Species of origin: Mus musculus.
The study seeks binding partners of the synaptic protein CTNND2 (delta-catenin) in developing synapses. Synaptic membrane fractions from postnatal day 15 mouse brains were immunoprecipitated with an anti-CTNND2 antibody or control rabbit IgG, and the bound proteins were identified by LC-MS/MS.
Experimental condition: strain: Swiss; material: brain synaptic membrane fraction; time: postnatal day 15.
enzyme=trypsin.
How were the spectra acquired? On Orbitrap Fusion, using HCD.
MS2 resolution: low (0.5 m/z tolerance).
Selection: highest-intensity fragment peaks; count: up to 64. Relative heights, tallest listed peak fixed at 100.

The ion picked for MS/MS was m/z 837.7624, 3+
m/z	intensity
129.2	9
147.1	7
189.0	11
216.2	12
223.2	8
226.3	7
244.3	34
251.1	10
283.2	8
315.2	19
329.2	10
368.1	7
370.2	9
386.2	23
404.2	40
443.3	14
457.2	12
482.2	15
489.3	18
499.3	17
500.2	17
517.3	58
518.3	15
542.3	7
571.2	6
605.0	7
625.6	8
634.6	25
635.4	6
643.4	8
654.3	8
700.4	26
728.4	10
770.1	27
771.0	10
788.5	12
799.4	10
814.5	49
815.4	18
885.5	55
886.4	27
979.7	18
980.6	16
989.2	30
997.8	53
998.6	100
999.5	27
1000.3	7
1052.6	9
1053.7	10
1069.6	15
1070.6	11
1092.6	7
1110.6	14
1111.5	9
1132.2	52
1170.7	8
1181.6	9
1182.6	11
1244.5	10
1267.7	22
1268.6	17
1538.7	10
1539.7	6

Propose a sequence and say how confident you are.
STSQIPNASSPSSPTALANGTVQAPK (0.99)

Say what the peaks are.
{"129.2": "y1-H2O", "147.1": "y1", "189.0": "b2", "226.3": "y2-H2O", "244.3": "y2", "315.2": "y3", "386.2": "b4-H2O", "404.2": "b4", "443.3": "y4", "489.3": "a5", "499.3": "b5-H2O", "500.2": "b5-NH3", "517.3": "b5", "518.3": "b5+i", "542.3": "y5", "634.6": "y13^2", "643.4": "y6", "700.4": "y7", "728.4": "b7", "770.1": "y16^2", "799.4": "b8", "814.5": "y8", "815.4": "y8+i", "885.5": "y9", "989.2": "y21-H2O^2", "997.8": "y21^2", "998.6": "y10", "999.5": "y10+i", "1052.6": "y11-NH3 or b11-H2O", "1069.6": "y11", "1170.7": "y12", "1244.5": "b13", "1267.7": "y13", "1268.6": "y13+i", "1538.7": "y16", "1539.7": "y16+i"}

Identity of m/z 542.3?
The m/z 542.3 peak is y5, meaning the last 5 residues (VQAPK), charge 1+.

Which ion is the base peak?
m/z 998.6 corresponds to y10, i.e. the last 10 residues (LANGTVQAPK), charge 1+.

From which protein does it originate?
Lysophospholipid acyltransferase LPCAT4 (Lpcat4, Q6NVG1), residues 495 to 520.